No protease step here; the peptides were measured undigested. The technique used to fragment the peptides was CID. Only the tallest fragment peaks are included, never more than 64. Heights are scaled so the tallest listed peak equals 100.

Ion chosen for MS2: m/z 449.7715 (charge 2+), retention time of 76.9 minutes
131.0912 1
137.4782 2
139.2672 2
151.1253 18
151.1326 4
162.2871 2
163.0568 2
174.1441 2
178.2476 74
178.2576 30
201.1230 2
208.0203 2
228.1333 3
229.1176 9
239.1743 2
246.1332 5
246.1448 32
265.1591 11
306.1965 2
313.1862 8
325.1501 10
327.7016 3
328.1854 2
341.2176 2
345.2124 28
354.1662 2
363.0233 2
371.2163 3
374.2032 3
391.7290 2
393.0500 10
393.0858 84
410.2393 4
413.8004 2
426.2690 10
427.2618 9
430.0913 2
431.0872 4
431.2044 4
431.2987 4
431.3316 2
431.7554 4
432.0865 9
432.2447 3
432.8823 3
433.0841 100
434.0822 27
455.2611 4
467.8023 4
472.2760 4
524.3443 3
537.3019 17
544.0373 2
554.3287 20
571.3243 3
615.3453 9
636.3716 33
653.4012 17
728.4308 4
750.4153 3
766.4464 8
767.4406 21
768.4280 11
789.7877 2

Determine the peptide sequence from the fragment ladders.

The precursor has m/z 449.7715 and charge 2+, which gives a neutral mass of 897.528 Da.

y ladder as read from the C-terminus, with water plus a proton (19.018) as the base:
y2 246.1448: +227.1270 = a gap, perhaps A + R, or L/I + N, or Q + V
y3 345.2124: +99.0676 = V
y? 615.3453: +270.1329 = a gap, perhaps N + R
y? 728.4308: +113.0855 = L/I
Whole peptide (MH+) minus the last y ion: 170.10 = a gap, perhaps A + V, or G + L/I

b ladder from the N-terminus, baseline proton = 1.007:
b? 341.2176: +340.2103 = residues not identified by this step
b? 455.2611: +114.0435 = N
b? 554.3287: +99.0676 = V
b? 653.4012: +99.0725 = V
b? 767.4406: +114.0394 = N
Difference between MH+ less water and the last b ion: 113.08 = L/I

Between the cleavages of b 341.2176 and y 615.3453, by the precursor mass: 57.02 = G

These steps get as far as (170.10 Da)LGNVVNL, leaving the gaps open. I and L are not distinguished.

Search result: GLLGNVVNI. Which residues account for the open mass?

170.10 Da is GL, whose residues add up to 170.106.
Its calculated mass is 897.528 Da, and the precursor gives 897.528.

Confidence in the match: almost certain
Fragment ions:
| m/z | ion |
|---|---|
| 228.13 | y2-H2O |
| 229.12 | y2-NH3 |
| 246.14 | y2 |
| 313.19 | internal NVV |
| 328.19 | y3-NH3 |
| 341.22 | b4 |
| 345.21 | y3 |
| 426.27 | y4-H2O |
| 455.26 | b5 |
| 537.30 | b6-NH3 |
| 554.33 | b6 |
| 615.35 | y6 |
| 636.37 | b7-NH3 |
| 653.40 | b7 |
| 728.43 | y7 |
| 750.42 | b8-NH3 |
| 767.44 | b8 |